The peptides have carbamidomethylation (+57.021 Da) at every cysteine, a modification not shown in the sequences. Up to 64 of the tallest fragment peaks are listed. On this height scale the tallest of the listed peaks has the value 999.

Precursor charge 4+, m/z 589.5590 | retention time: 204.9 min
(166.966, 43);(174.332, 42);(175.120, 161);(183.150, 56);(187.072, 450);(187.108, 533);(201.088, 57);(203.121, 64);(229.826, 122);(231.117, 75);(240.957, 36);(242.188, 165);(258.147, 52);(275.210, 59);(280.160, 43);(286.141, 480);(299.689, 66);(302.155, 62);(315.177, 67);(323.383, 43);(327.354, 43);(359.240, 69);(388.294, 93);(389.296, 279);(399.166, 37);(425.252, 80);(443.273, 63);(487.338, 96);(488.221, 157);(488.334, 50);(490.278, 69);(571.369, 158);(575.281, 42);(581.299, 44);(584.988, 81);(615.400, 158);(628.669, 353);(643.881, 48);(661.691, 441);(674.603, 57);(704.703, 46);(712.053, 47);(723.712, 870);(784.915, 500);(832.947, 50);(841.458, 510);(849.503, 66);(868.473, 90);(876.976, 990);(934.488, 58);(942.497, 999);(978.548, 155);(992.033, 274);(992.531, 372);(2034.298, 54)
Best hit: SVGEVMAIGRTFEESFQKALR
Assignment confidence: 0.99
Formula: C103H167N29O32S | Calculated mass: 2354.2053 Da | Precursor error: +0.7 ppm | Explained intensity: 80% | Bond coverage: 13 of 20 | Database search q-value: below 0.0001 | Taxon: Mus musculus | Neutral mass: 2354.207 Da | Order not fixed by the main ion series: S1-V2, G9-E13, S15-F16, A19-L20
Matched peaks:
175.12  y1 +R
359.24  y3 +AL
487.34  y4 +K
615.40  y5 +Q
849.50  y7 +SF
425.25  y7^2+
978.55  y8 +E
784.92  y13^2+
841.46  y14^2+ +I
876.98  y15^2+ +A
584.99  y15^3+
942.50  y16^2+ +M
628.67  y16^3+
992.03  y17^2+ +V
661.69  y17^3+
704.70  y18^3+ +E
723.71  y19^3+ +G
187.11  b2 +SV
299.69  y5-NH3^2+
832.95  y14-NH3^2+
868.47  y15-NH3^2+
187.07  int(GE)
203.12  int(VM-CO)
231.12  int(VM)
286.14  int(VGE)
302.16  int(VMA)
315.18  int(GRT)
992.53  y17^2+ iso1

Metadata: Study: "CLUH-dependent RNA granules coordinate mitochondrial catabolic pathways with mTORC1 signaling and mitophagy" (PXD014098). Organism of origin: Mus musculus. Conditions of this sample: material: primary hepatocytes; genotype: liver-specific Cluh knockout. Cleaved with trypsin. Acquisition: HCD on Q Exactive.